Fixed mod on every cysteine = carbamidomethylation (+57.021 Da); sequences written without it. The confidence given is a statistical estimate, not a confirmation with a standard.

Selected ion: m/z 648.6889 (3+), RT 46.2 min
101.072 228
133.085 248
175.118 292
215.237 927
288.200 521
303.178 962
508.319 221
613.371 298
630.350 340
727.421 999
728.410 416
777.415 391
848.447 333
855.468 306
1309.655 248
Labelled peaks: y1+ +R (175.118); y2+ +Q (303.178); y5+ +VID (630.350); y6+ +P (727.421); y7+ +Q (855.468); b7+ (777.415); b8+ +A (848.447); Q immonium (101.072)
Proposed peptide: KAVSYLDAIQQPVIDQR
Assignment confidence: 90%
Modified residues: none
Formula: C86H142N24O27
Monoisotopic mass: 1943.0476 Da
Mass error: -1.4 ppm
Bonds covered: 7 of 16
Observed mass: 1943.045 Da
Order not fixed by the main ion series: K1-D7, I9-Q10, V13-D15

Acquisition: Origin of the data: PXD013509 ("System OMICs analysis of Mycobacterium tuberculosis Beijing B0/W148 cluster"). Source species: Mycobacterium tuberculosis. Sample conditions: material: cells; medium: Middlebrook 7H9 with OADC; extract: whole-cell lysate, in-gel trypsin digest. The protease used was trypsin. Spectra were acquired on Q Exactive.